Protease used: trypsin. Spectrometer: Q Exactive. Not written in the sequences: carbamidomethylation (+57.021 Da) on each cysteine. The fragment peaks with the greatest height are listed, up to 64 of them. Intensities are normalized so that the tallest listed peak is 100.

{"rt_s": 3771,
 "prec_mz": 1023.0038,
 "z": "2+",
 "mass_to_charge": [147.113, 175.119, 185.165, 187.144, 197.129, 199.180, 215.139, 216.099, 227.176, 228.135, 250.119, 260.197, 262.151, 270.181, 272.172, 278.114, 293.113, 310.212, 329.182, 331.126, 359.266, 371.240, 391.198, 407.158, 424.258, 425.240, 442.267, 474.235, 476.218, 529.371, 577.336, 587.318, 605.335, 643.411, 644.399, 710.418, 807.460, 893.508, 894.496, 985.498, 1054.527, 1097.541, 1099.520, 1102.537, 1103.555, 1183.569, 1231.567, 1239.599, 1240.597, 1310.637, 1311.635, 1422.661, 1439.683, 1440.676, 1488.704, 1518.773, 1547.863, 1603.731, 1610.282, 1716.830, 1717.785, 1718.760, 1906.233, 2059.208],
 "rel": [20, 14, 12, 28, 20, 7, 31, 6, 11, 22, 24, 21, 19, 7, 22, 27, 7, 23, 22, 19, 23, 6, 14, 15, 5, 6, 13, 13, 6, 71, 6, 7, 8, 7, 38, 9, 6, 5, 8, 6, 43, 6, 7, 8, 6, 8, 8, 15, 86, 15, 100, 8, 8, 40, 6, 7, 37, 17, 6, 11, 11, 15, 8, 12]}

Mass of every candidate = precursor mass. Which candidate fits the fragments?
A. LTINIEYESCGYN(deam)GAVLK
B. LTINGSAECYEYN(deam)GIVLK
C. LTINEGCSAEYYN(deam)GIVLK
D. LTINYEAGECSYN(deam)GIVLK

The peptide is LTINYEAGECSYN(deam)GIVLK (D). Tally of matched b and y ions: 7 for A, 10 for B, 10 for C and 17 for D.

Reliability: confident
Assignments: y1 147.113, a2 187.144, b2-H2O 197.129, b2 215.139, internal IN 228.135, internal NY-CO 250.119, y2 260.197, internal GIV 270.181, internal NY 278.114, internal YE 293.113, b3-H2O 310.212, internal TIN 329.182, y3 359.266, internal INY 391.198, internal NYE 407.158, b4-H2O 424.258, b4-NH3 425.240, b4 442.267, y5 529.371, a5 577.336, b5-H2O 587.318, b5 605.335, y6 644.399, y7 807.460, y8 894.496, y9 1054.527, y10 1183.569, y11 1240.597, y12 1311.635, y13-H2O 1422.661, y13 1440.676, y14 1603.731, y15 1717.785